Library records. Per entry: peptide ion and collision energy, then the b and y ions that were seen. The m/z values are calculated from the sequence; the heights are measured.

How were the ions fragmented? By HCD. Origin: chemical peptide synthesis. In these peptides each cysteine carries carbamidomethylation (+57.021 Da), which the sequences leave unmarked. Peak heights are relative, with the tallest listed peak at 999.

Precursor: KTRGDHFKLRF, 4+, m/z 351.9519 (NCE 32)
166.086 (160) (y1)
282.187 (66) (y4^2+)
322.187 (136) (y2)
348.183 (110) (b6^2+)
355.721 (116) (y5^2+)
421.717 (77) (b7^2+)
424.250 (217) (y6^2+)
426.235 (362) (y10^3+)
435.271 (961) (y3)
510.275 (42) (y8^2+)
558.299 (35) (b5)
563.366 (999) (y4)
710.435 (323) (y5)

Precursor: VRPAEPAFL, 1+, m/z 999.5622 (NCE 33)
256.177 (405) (b2)
279.170 (158) (y2)
424.267 (122) (b4)
447.260 (673) (y4)
553.309 (999) (b5)
744.393 (333) (y7)
868.468 (162) (b8)

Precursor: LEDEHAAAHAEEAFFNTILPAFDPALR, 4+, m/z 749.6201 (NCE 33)
175.119 (62) (y1)
443.743 (398) (y8^2+)
456.293 (560) (y4)
487.720 (38) (b9^2+)
500.285 (46) (y9^2+)
571.320 (63) (y5)
628.611 (76) (b17^3+)
652.281 (101) (b12^2+)
687.800 (329) (b13^2+)
718.388 (145) (y6)
761.334 (311) (b14^2+)
789.425 (125) (y7)
834.868 (248) (b15^2+)
837.374 (37) (b8)
886.478 (999) (y8)
891.890 (212) (b16^2+)
942.413 (184) (b17^2+)
974.433 (52) (b9)
998.955 (38) (b18^2+)
999.562 (184) (y9)
1011.520 (48) (y18^2+)
1521.661 (43) (b14)

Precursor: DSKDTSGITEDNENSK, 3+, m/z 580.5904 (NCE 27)
147.113 (45) (y1)
203.066 (45) (b2)
234.145 (89) (y2)
331.161 (37) (b3)
346.148 (24) (b7^2+)
348.188 (109) (y3)
353.654 (23) (y6^2+)
402.690 (73) (b8^2+)
418.175 (86) (y7^2+)
446.188 (67) (b4)
453.214 (492) (b9^2+)
468.699 (879) (y8^2+)
477.230 (84) (y4)
517.735 (32) (b10^2+)
525.241 (35) (y9^2+)
547.236 (61) (b5)
553.752 (11) (y10^2+)
575.249 (309) (b11^2+)
591.273 (285) (y5)
632.270 (14) (b12^2+)
634.268 (74) (b6)
691.289 (980) (b7)
696.792 (28) (b13^2+)
706.300 (999) (y6)
769.352 (49) (y14^2+)
804.373 (673) (b8)
835.343 (703) (y7)
905.421 (98) (b9)
936.391 (886) (y8)
1034.464 (13) (b10)

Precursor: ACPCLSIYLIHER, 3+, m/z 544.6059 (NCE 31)
175.119 (81) (y1)
232.075 (371) (b2)
277.656 (43) (y4^2+)
304.162 (68) (y2)
415.730 (22) (y6^2+)
441.220 (244) (y3)
515.788 (43) (y8^2+)
554.305 (287) (y4)
572.330 (61) (y9^2+)
652.345 (168) (y10^2+)
667.389 (198) (y5)
700.871 (999) (y11^2+)
830.452 (437) (y6)
943.536 (161) (y7)
1030.568 (405) (y8)
1143.652 (303) (y9)
1303.683 (99) (y10)

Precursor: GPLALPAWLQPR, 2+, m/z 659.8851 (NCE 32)
155.081 (98) (b2)
175.119 (8) (y1)
268.166 (123) (b3)
272.172 (38) (y2)
339.203 (190) (b4)
400.230 (21) (y3)
434.245 (42) (y7^2+)
452.287 (100) (b5)
490.787 (15) (y8^2+)
513.314 (23) (y4)
549.340 (3) (b6)
620.377 (5) (b7)
699.394 (34) (y5)
770.431 (30) (y6)
806.456 (3) (b8)
867.484 (999) (y7)
980.568 (129) (y8)
1047.599 (2) (b10)
1051.605 (89) (y9)
1164.689 (23) (y10)

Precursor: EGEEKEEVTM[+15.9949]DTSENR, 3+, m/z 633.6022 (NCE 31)
175.119 (58) (y1)
187.071 (43) (b2)
289.162 (187) (y2)
303.646 (17) (y5^2+)
316.114 (38) (b3)
416.172 (9) (b7^2+)
418.204 (133) (y3)
434.677 (137) (y7^2+)
445.157 (21) (b4)
485.201 (209) (y8^2+)
505.237 (567) (y4)
516.230 (37) (b9^2+)
534.735 (27) (y9^2+)
573.251 (22) (b5)
589.748 (8) (b10^2+)
606.284 (779) (y5)
697.785 (8) (b12^2+)
702.294 (41) (b6)
721.311 (999) (y6)
727.825 (62) (y12^2+)
792.346 (46) (y13^2+)
831.337 (149) (b7)
856.868 (32) (y14^2+)
868.346 (359) (y7)
885.378 (69) (y15^2+)
930.405 (142) (b8)
969.394 (187) (y8)
1031.453 (38) (b9)
1068.463 (10) (y9)
1197.505 (8) (y10)

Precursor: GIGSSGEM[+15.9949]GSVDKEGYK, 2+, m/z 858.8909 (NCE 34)
147.113 (771) (y1)
171.113 (463) (b2)
228.134 (386) (b3)
310.176 (344) (y2)
367.198 (956) (y3)
496.240 (557) (y4)
624.335 (928) (y5)
658.295 (437) (y12^2+)
701.811 (368) (y13^2+)
739.362 (888) (y6)
773.838 (490) (y15^2+)
982.484 (999) (y9)
1315.583 (416) (y12)

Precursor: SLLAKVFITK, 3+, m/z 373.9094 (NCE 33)
147.113 (999) (y1)
201.123 (400) (b2)
248.160 (579) (y2)
361.245 (247) (y3)
403.760 (149) (y7^2+)
508.313 (461) (y4)
607.381 (611) (y5)
735.476 (352) (y6)
806.513 (280) (y7)

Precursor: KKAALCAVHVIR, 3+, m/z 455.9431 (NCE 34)
129.102 (999) (b2^2+)
175.119 (404) (y1)
200.139 (32) (b4^2+)
257.197 (71) (b2)
262.669 (410) (y4^2+)
288.203 (236) (y2)
312.203 (48) (y5^2+)
328.234 (35) (b3)
336.697 (23) (b6^2+)
347.722 (46) (y6^2+)
372.215 (48) (b7^2+)
387.271 (430) (y3)
399.271 (15) (b4)
427.737 (326) (y7^2+)
484.279 (254) (y8^2+)
490.279 (63) (b9^2+)
512.355 (41) (b5)
519.797 (190) (y9^2+)
524.330 (871) (y4)
539.813 (14) (b10^2+)
555.316 (353) (y10^2+)
619.364 (367) (y11^2+)
623.399 (363) (y5)
672.386 (26) (b6)
694.436 (446) (y6)
743.423 (101) (b7)
842.492 (52) (b8)
854.466 (525) (y7)
967.551 (141) (y8)
1038.588 (130) (y9)
1109.625 (99) (y10)

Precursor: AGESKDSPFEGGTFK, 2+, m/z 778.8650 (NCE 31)
129.066 (115) (b2)
147.113 (272) (y1)
258.108 (239) (b3)
294.181 (235) (y2)
345.140 (194) (b4)
395.229 (77) (y3)
452.250 (59) (y4)
473.235 (78) (b5)
509.272 (403) (y5)
588.262 (269) (b6)
606.798 (233) (y11^2+)
638.314 (236) (y6)
650.314 (443) (y12^2+)
675.294 (336) (b7)
714.836 (158) (y13^2+)
743.346 (240) (y14^2+)
785.383 (96) (y7)
882.436 (849) (y8)
919.416 (98) (b9)
969.468 (672) (y9)
1048.458 (85) (b10)
1084.495 (999) (y10)
1212.589 (331) (y11)
1263.549 (73) (b13)
1299.622 (173) (y12)

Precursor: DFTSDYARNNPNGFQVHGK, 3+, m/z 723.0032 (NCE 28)
147.113 (81) (y1)
204.134 (163) (y2)
263.103 (670) (b2)
341.193 (166) (y3)
364.150 (267) (b3)
492.257 (402) (y9^2+)
684.350 (74) (y12^2+)
715.389 (93) (y6)
719.869 (245) (y13^2+)
772.410 (244) (y7)
801.400 (518) (y14^2+)
858.914 (377) (y15^2+)
902.430 (889) (y16^2+)
952.954 (999) (y17^2+)
983.506 (175) (y9)
1184.497 (165) (b10)